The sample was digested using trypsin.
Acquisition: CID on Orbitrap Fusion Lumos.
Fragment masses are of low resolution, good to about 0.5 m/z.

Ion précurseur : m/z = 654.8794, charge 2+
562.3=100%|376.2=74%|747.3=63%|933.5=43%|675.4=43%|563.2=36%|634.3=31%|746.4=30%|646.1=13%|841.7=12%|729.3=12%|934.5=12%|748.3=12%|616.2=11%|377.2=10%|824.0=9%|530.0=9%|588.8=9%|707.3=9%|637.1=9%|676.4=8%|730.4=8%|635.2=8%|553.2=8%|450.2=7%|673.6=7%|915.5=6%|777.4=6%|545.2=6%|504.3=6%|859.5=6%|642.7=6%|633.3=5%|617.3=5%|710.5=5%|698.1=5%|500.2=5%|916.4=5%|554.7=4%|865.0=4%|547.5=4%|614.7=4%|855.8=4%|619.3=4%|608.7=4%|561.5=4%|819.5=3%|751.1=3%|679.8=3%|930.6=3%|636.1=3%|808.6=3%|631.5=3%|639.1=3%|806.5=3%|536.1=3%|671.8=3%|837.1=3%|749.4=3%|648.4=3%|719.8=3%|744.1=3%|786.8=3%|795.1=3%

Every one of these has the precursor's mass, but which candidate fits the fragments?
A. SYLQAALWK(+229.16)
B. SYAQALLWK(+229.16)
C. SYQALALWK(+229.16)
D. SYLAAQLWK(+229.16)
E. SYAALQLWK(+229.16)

SYQALALWK(+229.16), listed as C.

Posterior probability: 0.99
Annotated peaks:
y2 562.3
y1 376.2
b7 747.3
b8 933.5
y3 675.4
b6 634.3
y4 746.4
precursor-H2O 2+ 646.1
b7-H2O 729.3
b8 isotope 934.5
b7 isotope 748.3
b6-H2O 616.2
y1 isotope 377.2
y7 2+ 530.0
y3 isotope 676.4
b6 isotope 635.2
b4 450.2
b8-H2O 915.5
y5 859.5
y6 930.6